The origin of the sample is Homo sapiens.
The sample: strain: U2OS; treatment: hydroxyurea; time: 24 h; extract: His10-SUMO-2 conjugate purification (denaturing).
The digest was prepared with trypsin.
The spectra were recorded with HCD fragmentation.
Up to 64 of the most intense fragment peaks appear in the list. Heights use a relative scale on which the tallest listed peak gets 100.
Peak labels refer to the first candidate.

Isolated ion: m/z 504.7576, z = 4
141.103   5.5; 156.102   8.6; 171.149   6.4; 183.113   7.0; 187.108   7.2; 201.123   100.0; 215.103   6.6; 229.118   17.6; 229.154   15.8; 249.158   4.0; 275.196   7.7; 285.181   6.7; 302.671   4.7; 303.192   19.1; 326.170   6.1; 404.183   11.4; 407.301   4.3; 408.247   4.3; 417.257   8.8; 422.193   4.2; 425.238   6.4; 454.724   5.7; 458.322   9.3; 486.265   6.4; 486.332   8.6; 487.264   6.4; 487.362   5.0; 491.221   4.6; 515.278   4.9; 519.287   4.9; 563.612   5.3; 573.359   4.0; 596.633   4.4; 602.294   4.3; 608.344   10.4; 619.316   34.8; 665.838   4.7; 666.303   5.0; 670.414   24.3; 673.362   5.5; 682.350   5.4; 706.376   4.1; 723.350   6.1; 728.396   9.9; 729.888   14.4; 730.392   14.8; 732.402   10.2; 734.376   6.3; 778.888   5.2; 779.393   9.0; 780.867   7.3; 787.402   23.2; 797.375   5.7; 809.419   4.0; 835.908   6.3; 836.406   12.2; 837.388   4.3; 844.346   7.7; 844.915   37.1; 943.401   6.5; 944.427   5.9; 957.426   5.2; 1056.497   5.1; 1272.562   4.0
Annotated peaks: y3 +RNK (417.26), y5 +SD (619.32), y6 +I (732.40), y10 2+ (608.34), y12 2+ +NE (729.89), y13 2+ +D (787.40), y14 2+ +D (844.92), y14 3+ (563.61), y15 3+ +V (596.63), b2 +DI (229.12), b9 (1056.50), y5-NH3 (602.29), y13-NH3 2+ (778.89), y14-H2O 2+ (835.91), y14-NH3 2+ (836.41), a2 (201.12), int VD-CO (187.11), int VD (215.10), y12 2+ iso1 (730.39), y13-NH3 2+ iso1 (779.39)
Likeliest peptide: DIVDDNEVRDLISDRNK 0.99
Modified residues: none
Chemical formula: C82H138N26O33
Error: +4.6 ppm
Bonds covered: 9 of 16
Order taken from the database: D1-I2, N6-E7, V8-R9, D10-L11, S13-D14, R15-K17